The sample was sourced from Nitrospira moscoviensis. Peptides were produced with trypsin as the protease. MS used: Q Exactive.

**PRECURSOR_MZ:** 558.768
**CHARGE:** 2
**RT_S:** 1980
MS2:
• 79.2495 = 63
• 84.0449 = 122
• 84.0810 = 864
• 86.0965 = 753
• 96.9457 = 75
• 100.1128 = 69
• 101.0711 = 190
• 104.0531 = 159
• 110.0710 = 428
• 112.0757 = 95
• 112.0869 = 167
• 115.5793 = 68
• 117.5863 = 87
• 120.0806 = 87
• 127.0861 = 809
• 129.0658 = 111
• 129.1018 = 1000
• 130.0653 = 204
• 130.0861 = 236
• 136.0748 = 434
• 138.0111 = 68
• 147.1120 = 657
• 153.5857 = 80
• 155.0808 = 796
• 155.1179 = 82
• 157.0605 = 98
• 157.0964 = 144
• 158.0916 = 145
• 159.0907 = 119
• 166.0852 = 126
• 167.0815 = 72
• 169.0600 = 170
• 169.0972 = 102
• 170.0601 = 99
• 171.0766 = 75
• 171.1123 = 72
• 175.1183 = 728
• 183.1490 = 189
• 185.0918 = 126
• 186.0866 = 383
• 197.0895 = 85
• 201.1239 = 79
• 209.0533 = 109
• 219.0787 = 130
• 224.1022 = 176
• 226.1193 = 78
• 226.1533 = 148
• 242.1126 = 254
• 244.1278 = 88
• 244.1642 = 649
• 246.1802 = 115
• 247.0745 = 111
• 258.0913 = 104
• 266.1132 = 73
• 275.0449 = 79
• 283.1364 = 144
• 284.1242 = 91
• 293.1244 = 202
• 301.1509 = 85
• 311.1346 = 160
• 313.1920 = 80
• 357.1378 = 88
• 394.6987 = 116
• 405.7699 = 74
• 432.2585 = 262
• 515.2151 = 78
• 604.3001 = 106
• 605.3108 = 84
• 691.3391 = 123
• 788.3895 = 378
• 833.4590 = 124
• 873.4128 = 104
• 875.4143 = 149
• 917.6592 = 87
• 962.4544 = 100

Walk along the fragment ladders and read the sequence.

The neutral mass is 1115.521 Da for the 2+ precursor at m/z 558.768.

y ladder, starting at 19.018 for water plus a proton, read from the C-terminus:
y1 147.1120: +128.0942 = K
y2 246.1802: +99.0682 = V
y3 432.2585: +186.0783 = W
y5 604.3001: +172.0416 = a gap consistent with D + G
y6 691.3391: +87.0390 = S
y7 788.3895: +97.0504 = P
y8 875.4143: +87.0248 = S
y9 962.4544: +87.0401 = S
From the end of the y ladder to the whole peptide (MH+): 154.07 = a gap consistent with G + P

The b series goes from the N-terminus, and its starting value is a proton (1.007):
b2 155.0808: +154.0735 = a gap consistent with G + P
b3 242.1126: +87.0318 = S

Reading, N- to C-terminus: (154.0735 Da)SSPS(172.0416 Da)WVK (unresolved stretches are given as masses).

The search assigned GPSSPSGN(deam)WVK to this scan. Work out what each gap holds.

GP accounts for the 154.0735 gap (calc. 154.074).
GN(deam) accounts for the 172.0416 gap (calc. 172.048).
Calculated mass 1115.525 Da; observed 1115.521 Da.

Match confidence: confident
Interpreted peaks: {"y_1+": 147.1120, "y_2+": 246.1802, "y_3+": 432.2585, "y_5+": 604.3001, "y_6+": 691.3391, "y_7+": 788.3895, "y_7++": 394.6987, "y_8+": 875.4143, "y_9+": 962.4544, "b_2+": 155.0808, "b_3+": 242.1126, "y_1-H2O+": 129.1018, "y_1-NH3+": 130.0861, "b_3-H2O+": 224.1022, "b_4-H2O+": 311.1346, "a_2+": 127.0861, "PSGN(deam) internal": 357.1378, "K-NH3 immonium": 84.0810, "W immonium": 159.0907}